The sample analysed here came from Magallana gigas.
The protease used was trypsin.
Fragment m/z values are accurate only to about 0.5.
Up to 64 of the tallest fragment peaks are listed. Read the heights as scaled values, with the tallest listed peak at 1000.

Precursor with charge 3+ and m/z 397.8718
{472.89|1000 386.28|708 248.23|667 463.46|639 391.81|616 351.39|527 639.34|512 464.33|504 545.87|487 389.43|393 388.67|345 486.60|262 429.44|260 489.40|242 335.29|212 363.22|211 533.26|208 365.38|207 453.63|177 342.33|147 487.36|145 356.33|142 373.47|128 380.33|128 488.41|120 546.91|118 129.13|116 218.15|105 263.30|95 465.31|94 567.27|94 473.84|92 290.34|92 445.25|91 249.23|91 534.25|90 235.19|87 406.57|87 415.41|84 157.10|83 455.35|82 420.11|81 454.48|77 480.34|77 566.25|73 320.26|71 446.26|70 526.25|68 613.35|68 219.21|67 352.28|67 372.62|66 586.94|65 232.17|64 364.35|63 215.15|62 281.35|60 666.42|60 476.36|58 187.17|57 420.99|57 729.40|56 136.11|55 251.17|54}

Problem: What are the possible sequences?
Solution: TLHINSYDTK [confident]

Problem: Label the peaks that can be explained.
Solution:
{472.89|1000 [b8(2+)] 386.28|708 [?] 248.23|667 [y2] 463.46|639 [?] 391.81|616 [precursor-H2O(3+)] 351.39|527 [?] 639.34|512 [?] 464.33|504 [?] 545.87|487 [y9(2+)] 389.43|393 [?] 388.67|345 [?] 486.60|262 [?] 429.44|260 [?] 489.40|242 [y8(2+)] 335.29|212 [?] 363.22|211 [y3] 533.26|208 [?] 365.38|207 [?] 453.63|177 [?] 342.33|147 [?] 487.36|145 [?] 356.33|142 [?] 373.47|128 [?] 380.33|128 [?] 488.41|120 [?] 546.91|118 [?] 129.13|116 [y1-H2O] 218.15|105 [?] 263.30|95 [?] 465.31|94 [?] 567.27|94 [?] 473.84|92 [?] 290.34|92 [b5(2+)] 445.25|91 [?] 249.23|91 [?] 534.25|90 [?] 235.19|87 [?] 406.57|87 [?] 415.41|84 [b7(2+)] 157.10|83 [?] 455.35|82 [?] 420.11|81 [?] 454.48|77 [?] 480.34|77 [?] 566.25|73 [?] 320.26|71 [?] 446.26|70 [?] 526.25|68 [y4] 613.35|68 [y5] 219.21|67 [?] 352.28|67 [?] 372.62|66 [?] 586.94|65 [?] 232.17|64 [?] 364.35|63 [?] 215.15|62 [b2] 281.35|60 [?] 666.42|60 [b6] 476.36|58 [?] 187.17|57 [a2] 420.99|57 [?] 729.40|56 [?] 136.11|55 [imm Y] 251.17|54 [?]}

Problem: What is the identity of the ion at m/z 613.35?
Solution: Ion y5 is the peak at m/z 613.35: the last 5 residues (SYDTK), charge 1+.

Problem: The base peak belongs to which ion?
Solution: The ion at m/z 472.89 is b8(2+), corresponding to the first 8 residues (TLHINSYD), charge 2+.

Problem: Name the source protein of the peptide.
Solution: Guanylate cyclase (A0A8W8KCE0), residues 520 to 529.

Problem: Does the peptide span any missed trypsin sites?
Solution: No.